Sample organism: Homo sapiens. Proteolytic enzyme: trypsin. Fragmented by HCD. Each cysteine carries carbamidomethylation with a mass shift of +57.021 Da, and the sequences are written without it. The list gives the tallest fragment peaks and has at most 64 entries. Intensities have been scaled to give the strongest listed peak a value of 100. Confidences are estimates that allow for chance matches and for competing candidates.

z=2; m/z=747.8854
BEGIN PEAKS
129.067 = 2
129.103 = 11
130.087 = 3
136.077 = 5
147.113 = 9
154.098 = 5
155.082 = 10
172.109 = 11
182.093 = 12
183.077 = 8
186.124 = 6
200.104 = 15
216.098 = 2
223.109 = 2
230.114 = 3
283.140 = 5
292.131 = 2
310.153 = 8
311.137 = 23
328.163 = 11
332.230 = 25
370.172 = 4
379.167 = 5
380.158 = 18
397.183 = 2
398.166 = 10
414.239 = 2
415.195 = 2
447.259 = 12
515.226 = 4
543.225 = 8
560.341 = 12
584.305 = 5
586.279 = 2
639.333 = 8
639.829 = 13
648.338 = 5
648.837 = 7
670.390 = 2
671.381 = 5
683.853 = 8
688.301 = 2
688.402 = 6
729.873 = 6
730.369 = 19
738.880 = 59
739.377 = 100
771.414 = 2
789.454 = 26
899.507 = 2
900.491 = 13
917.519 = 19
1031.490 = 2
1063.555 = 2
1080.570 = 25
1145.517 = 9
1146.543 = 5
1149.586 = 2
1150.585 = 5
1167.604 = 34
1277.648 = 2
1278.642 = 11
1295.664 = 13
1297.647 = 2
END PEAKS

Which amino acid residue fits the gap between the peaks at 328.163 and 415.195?
The spacing of 87.032 matches serine (S), whose residue mass is 87.032.

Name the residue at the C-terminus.
K, that is, lysine.

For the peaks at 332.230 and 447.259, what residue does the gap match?
The spacing comes out at 115.029. That corresponds to asparagine (N) with deamidation, residue mass 115.027.

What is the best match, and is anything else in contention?
1) QAQSYQTQLN(deam)GKK, 0.99

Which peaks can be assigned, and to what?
{"129.103": "y1-18", "130.087": "y1-17", "136.077": "immonium Y", "147.113": "y1", "172.109": "a2", "182.093": "b2-18", "183.077": "b2-17", "186.124": "internal-GK", "200.104": "b2", "216.098": "internal-QS", "230.114": "internal-QT", "292.131": "internal-YQ", "310.153": "b3-18", "311.137": "b3-17", "328.163": "b3", "332.230": "y3", "397.183": "b4-18", "398.166": "b4-17", "414.239": "internal-LN(deam)GK", "415.195": "b4", "447.259": "y4", "560.341": "y5", "584.305": "y10^2+", "639.333": "y11-18^2+", "639.829": "y11-17^2+", "648.338": "y11^2+", "648.837": "y11^2+ isotope", "671.381": "y6-17", "683.853": "y12^2+", "688.301": "b6-18", "688.402": "y6", "738.880": "p-18^2+", "739.377": "p-17^2+", "789.454": "y7", "899.507": "y8-18", "900.491": "y8-17", "917.519": "y8", "1031.490": "b9-17", "1063.555": "y9-17", "1080.570": "y9", "1145.517": "b10-18", "1149.586": "y10-18", "1150.585": "y10-17", "1167.604": "y10", "1277.648": "y11-18", "1278.642": "y11-17", "1295.664": "y11"}

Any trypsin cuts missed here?
The peptide has 1, after K12.

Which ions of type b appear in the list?
b2, b3 and b4.